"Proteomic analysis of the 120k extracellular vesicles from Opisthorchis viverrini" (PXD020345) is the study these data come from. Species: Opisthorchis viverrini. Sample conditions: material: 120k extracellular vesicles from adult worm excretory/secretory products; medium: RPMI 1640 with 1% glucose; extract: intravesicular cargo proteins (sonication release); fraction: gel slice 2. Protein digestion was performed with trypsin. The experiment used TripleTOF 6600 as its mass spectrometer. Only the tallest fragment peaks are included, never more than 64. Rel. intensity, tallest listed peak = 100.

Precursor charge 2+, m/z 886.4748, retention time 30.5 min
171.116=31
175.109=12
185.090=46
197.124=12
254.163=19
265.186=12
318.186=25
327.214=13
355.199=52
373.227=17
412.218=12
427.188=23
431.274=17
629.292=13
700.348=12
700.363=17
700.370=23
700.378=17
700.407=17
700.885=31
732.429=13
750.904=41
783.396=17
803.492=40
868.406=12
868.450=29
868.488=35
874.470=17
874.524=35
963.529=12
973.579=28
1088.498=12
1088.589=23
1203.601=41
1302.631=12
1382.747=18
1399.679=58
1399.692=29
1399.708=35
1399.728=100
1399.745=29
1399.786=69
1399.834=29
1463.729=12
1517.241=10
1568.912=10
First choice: GITTPVDDVAASTLLGNK
Match probability: 0.99
Chemical formula: C76H130N20O28; Precursor error: -0.7 ppm; Intensity explained: 36%; Cleavages seen: 11 of 17; Source protein: Gamma-glutamyltranspeptidase (T265_09223, A0A075A5Q4); Protein positions: 678-695; Protein's organism: Opisthorchis viverrini; Precursor neutral mass: 1770.935 Da; Order not shown by the fragments: G1-I2, P5-V6, S12-L14, G16-K18
Peak labels: b2 171.116 | y3 318.186 | b4-H2O 355.199 | internal PVDD 427.188 | y4 431.274 | y14(2+) 700.378 | y7 732.429 | y15(2+) 750.904 | y8 803.492 | y9 874.524 | y10 973.579 | y11 1088.589 | y12 1203.601 | y14-NH3 1382.747 | y14 1399.745